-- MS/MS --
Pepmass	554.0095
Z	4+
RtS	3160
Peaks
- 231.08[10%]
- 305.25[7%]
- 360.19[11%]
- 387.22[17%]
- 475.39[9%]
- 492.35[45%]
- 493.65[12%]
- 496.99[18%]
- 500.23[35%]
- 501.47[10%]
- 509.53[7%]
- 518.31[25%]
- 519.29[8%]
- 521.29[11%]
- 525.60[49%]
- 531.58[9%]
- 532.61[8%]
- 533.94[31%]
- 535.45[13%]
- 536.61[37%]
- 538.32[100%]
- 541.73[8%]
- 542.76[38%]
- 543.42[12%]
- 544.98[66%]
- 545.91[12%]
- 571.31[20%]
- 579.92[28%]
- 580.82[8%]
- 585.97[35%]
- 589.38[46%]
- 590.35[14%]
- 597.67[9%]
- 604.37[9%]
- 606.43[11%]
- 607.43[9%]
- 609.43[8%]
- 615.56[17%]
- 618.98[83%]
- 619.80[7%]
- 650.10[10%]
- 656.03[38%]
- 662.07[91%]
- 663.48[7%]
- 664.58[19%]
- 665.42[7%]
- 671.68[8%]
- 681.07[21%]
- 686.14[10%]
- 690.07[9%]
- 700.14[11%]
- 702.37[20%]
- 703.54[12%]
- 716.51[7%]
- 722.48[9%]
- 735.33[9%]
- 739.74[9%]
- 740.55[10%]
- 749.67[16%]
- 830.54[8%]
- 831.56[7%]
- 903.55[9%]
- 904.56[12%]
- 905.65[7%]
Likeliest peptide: DDEVEKHM(ox)DIIHEMAVTGK (0.65) or DDEVEKHMDIIHEM(ox)AVTGK (0.35)
Protein: Oxidative stress glutamate synthase (CD630_08280, Q18A21)
Position in protein: 84-102
Measured neutral mass: 2212.009 Da
Ions assigned, assuming the first:
b2: 231.08
y3: 305.25
b3: 360.19
y4-NH3: 387.22
y5: 475.39
y9²⁺ or b12³⁺: 493.65
y13³⁺: 500.23
y14³⁺: 542.76
y15³⁺: 585.97
y6: 606.43
y16³⁺: 618.98
y12²⁺: 681.07
b6: 716.51
y7: 735.33
b12²⁺: 739.74
y13²⁺: 749.67

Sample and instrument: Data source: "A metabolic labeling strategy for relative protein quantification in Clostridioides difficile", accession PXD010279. The sample analysed here came from Clostridioides difficile 630. Sample conditions: strain: 630Δerm; material: cells; extract: cytosolic protein fraction; medium: brain heart infusion (BHI) complex medium; time: late exponential phase; internal standard: 15N-labelled cells grown on 15N-CDCM. The enzyme used for digestion was trypsin. Recorded with CID fragmentation (instrument: LTQ Orbitrap Velos). Low-resolution MS/MS; allow 0.5 m/z on fragment masses.